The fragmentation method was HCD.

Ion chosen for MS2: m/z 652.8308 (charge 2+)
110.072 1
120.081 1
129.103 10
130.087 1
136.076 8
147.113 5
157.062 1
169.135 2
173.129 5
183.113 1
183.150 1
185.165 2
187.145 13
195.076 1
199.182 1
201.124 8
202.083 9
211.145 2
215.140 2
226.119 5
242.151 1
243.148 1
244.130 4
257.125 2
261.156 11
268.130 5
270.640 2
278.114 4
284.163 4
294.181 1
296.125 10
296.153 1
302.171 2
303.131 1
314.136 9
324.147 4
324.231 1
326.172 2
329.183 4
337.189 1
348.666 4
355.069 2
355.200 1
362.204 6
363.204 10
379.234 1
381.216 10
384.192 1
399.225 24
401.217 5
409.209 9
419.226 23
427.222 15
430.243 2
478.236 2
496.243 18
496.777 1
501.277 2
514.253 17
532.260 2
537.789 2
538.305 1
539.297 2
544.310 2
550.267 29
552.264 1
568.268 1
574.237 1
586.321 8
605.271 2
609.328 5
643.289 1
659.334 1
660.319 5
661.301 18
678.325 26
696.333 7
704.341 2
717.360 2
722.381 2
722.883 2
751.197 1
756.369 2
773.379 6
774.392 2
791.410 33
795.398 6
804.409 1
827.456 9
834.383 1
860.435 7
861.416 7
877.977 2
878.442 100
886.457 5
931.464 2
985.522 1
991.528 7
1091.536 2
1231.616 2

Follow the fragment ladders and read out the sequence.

At charge 2+, a precursor m/z of 652.8308 gives a neutral mass of 1303.647 Da.

From the C-terminus, the y series, with water plus one proton (19.018) as its origin:
y1 147.113: +128.095 = K
y2 261.156: +114.043 = N
y3 362.204: +101.048 = T
y4 419.226: +57.022 = G
y5 550.267: +131.041 = M
y6 678.325: +128.058 = Q
y7 791.410: +113.085 = L/I
y8 878.442: +87.032 = S
y9 991.528: +113.086 = L/I
Final y -> MH+: 313.13 = an open gap

Take a proton (1.007) as the start and read the b series from the N-terminus:
b(n) 314.136: +313.129 = an open gap
b(n) 427.222: +113.086 = L/I
b(n) 514.253: +87.031 = S

Reading, N- to C-terminus: {313.129}LSLQMGTNK (unresolved stretches are given as masses). Each L may be isoleucine.

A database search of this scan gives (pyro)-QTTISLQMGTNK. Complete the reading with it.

313.129 Da is (pyro)-QTT, whose residues add up to 313.127.
Calculated mass 1303.644 Da; observed 1303.647 Da.

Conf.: 99%
Labelled peaks: 129.10 y1-H2O, 130.09 y1-NH3, 147.11 y1, 173.13 IS-CO internal, 183.11 IS-H2O internal, 187.15 TI-CO internal, 195.08 b2-H2O, 201.12 IS internal, 215.14 TI internal, 242.15 LQ internal, 243.15 y2-H2O, 244.13 y2-NH3, 261.16 y2, 284.16 TIS-H2O internal, 296.13 b3-H2O, 302.17 TIS internal, 314.14 b3, 329.18 SLQ internal, 362.20 y3, 399.23 a4, 401.22 y4-H2O, 409.21 b4-H2O, 419.23 y4, 427.22 b4, 496.24 b5-H2O, 514.25 b5, 532.26 y5-H2O, 537.79 y10-H2O^2+, 550.27 y5, 609.33 b6-H2O, 660.32 y6-H2O, 661.30 y6-NH3, 678.33 y6, 791.41 y7, 860.44 y8-H2O, 861.42 y8-NH3, 878.44 y8, 991.53 y9